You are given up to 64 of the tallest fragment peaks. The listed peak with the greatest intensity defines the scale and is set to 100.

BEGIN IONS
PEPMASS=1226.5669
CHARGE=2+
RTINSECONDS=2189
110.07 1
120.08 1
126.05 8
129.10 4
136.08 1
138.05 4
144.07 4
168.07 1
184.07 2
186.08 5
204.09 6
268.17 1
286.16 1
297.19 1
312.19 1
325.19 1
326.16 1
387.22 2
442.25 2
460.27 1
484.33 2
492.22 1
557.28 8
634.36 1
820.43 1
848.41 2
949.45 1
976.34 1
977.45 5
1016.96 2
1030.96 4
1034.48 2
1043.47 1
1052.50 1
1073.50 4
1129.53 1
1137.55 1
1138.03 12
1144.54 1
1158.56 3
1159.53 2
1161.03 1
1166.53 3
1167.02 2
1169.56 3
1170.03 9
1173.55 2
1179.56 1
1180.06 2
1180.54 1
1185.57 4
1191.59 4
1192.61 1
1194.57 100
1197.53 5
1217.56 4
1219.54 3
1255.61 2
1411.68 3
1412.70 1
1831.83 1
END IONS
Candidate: VWRDGAYEGYPSYGSSERLM[+15.9949]I
ID confidence: 0.99
PTMs: oxidation on M20
Monoisotopic mass: 2451.1165 Da
Precursor mass error: +1.1 ppm
Intensity explained: 57%
Protein: Uncharacterized protein LOC103523241 (LOC103523241, A0A1S3DSU7)
Protein positions: 149-169
Taxon: Diaphorina citri
Observed mass: 2451.119 Da
Annotated peaks:
imm. Y 136.08
b2 286.16
b3 442.25
y4-CH4SO 484.33
b4 557.28
b7 848.41
a8 949.45
b8 977.45
b18++ 1030.96
b9 1034.48
y10 1158.56
b20++ 1161.03
y11-CH4SO 1191.59
precursor-CH4SO++ 1194.57
b10 1197.53
precursor-H2O++ 1217.56
y11 1255.61

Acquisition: Sample from Diaphorina citri. Data were acquired on peptides that had not been treated with a protease. These spectra were measured on Orbitrap Fusion Lumos.